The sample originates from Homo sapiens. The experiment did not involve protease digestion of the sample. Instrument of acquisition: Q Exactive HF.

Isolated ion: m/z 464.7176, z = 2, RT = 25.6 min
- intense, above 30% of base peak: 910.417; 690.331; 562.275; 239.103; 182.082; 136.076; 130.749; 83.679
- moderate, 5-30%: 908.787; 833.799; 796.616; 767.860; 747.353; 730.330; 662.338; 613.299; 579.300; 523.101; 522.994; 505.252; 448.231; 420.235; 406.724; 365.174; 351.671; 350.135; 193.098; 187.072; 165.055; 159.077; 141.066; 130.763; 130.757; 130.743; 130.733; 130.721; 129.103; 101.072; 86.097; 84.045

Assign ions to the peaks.
182.082 is y1, 239.103 is y2, 448.231 is b4, 505.252 is b5, 562.275 is b6, 690.331 is b7, 747.353 is b8, 350.135 is y3-NH3, 730.330 is b8-NH3, 365.174 is b8-H2O^2, 420.235 is a4, 662.338 is a7, 84.045 is Q-NH3 immonium, 101.072 is Q immonium, 136.076 is Y immonium

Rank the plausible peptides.
GRYAGGQGY (prob. 0.99)

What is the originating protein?
E3 ubiquitin-protein ligase MYCBP2 (MYCBP2, O75592), residues 3264 to 3272.

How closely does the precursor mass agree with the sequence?
By calculation the m/z is 464.7172, which means an error of +0.8 ppm.